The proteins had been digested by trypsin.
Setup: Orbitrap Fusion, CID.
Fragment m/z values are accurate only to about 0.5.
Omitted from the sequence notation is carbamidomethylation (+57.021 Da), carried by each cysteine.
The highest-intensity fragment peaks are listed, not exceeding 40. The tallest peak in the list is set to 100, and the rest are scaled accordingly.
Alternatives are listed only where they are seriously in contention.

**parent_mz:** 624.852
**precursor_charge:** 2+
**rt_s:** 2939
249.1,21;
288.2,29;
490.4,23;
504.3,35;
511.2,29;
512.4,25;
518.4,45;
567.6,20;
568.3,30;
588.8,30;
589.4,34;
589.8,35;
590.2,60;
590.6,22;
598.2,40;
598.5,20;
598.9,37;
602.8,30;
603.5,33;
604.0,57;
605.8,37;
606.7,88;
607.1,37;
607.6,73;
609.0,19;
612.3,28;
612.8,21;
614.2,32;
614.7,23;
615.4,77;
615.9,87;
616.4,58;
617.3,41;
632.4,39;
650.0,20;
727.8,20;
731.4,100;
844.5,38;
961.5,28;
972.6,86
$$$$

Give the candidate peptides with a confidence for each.
LYGALVQTDIR
Confidence in the match: high, 99%

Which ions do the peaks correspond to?
249.1 a2+, 288.2 y2+, 490.4 a5+, 504.3 y4+, 518.4 b5+, 568.3 y10++, 615.9 parent-H2O++, 632.4 y5+, 731.4 y6+, 844.5 y7+, 961.5 b9+, 972.6 y9+

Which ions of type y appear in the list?
y2, y4, y5, y6, y7, y9 and y10.

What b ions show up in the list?
b5 and b9.

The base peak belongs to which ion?
The ion y6+ gives the peak at m/z 731.4; it corresponds to the last 6 residues (VQTDIR), charge 1+.